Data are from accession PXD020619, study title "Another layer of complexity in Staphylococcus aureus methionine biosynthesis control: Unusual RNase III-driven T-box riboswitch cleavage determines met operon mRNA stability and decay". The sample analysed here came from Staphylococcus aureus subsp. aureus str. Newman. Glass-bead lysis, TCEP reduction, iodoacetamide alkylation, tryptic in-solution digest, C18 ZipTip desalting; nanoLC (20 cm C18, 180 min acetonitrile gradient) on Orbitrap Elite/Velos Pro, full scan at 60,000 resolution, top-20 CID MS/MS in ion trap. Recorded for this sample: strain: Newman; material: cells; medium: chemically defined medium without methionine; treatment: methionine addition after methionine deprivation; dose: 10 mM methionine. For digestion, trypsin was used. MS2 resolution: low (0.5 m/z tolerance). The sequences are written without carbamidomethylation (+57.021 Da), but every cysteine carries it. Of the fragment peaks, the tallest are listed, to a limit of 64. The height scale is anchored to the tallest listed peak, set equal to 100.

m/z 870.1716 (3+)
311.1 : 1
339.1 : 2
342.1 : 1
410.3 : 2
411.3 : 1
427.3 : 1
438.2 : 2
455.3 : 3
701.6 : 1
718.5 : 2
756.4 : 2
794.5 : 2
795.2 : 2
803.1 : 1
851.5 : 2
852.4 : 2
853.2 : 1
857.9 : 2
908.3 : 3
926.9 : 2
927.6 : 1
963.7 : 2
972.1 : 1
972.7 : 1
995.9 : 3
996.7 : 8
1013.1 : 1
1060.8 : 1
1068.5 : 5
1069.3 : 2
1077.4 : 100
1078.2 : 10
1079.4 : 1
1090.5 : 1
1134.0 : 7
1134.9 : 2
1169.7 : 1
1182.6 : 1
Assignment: [-17.0265]-QNNLVKIDIRPLNVPRLVSHATK
Reliability: 0.90
Other candidates: none close
Modifications: cyclisation to pyroglutamate on the N-terminus
Theoretical neutral mass: 2607.4973 Da
Mass error: -1.7 ppm
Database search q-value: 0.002
Protein: Glyoxalase (NWMN_1105, A0A0H3K8B1)
Protein positions: 134-156
Measured neutral mass: 2607.493 Da
Residues the ladder does not order: Q1-I9, R10-S19, H20-K23
Peak identities:
m/z 1077.4: b19²⁺
m/z 794.5: y14²⁺
m/z 718.5: b19³⁺
m/z 438.2: y4-H2O